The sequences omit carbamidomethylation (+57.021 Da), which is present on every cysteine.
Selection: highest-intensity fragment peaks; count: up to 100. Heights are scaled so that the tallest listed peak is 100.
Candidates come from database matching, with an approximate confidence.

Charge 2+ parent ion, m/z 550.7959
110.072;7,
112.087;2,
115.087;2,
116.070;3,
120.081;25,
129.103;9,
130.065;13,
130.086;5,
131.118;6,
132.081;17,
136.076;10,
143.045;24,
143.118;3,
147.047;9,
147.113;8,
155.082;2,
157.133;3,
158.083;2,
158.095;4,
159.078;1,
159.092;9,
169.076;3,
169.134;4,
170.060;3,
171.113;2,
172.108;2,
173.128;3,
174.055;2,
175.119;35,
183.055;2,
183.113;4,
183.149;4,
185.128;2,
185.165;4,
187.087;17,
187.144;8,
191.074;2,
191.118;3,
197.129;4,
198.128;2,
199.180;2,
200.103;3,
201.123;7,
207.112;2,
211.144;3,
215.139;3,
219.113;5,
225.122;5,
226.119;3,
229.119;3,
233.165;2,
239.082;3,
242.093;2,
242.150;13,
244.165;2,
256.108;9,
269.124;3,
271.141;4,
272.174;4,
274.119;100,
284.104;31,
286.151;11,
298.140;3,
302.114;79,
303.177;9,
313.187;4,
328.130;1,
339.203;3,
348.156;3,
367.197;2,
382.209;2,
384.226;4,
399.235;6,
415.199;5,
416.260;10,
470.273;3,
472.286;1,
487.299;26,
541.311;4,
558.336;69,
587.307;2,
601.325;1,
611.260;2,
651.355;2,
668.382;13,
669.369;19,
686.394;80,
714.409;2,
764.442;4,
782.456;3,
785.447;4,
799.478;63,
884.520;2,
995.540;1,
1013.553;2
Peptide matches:
1. DWLQAALQR (confidence 0.99)
Formula: C49H77N15O14
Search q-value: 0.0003
Organism: Spodoptera frugiperda
Neutral mass: 1099.577 Da
Order not fixed by the main ion series: D1-W2
Assigned peaks: 112.087 R-NH3 immonium, 157.133 int. AL-CO, 158.095 y1-NH3, 159.092 W immonium, 172.108 int. QA-CO, 175.119 y1, 185.128 int. AL, 200.103 int. QA, 242.150 int. LQ, 271.141 int. QAA, 274.119 a2, 284.104 b2-H2O, 286.151 y2-NH3, 302.114 b2, 303.177 y2, 313.187 int. LQA, 384.226 int. LQAA, 399.235 y3-NH3, 415.199 b3, 416.260 y3, 470.273 y4-NH3, 487.299 y4, 541.311 y5-NH3, 558.336 y5, 669.369 y6-NH3, 686.394 y6, 782.456 y7-NH3, 799.478 y7

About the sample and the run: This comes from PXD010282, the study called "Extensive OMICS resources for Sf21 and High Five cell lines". The study covers Spodoptera frugiperda and Trichoplusia ni. Digestion enzyme: trypsin. Where isotope peaks gave a fragment's charge, it was converted to its singly charged m/z.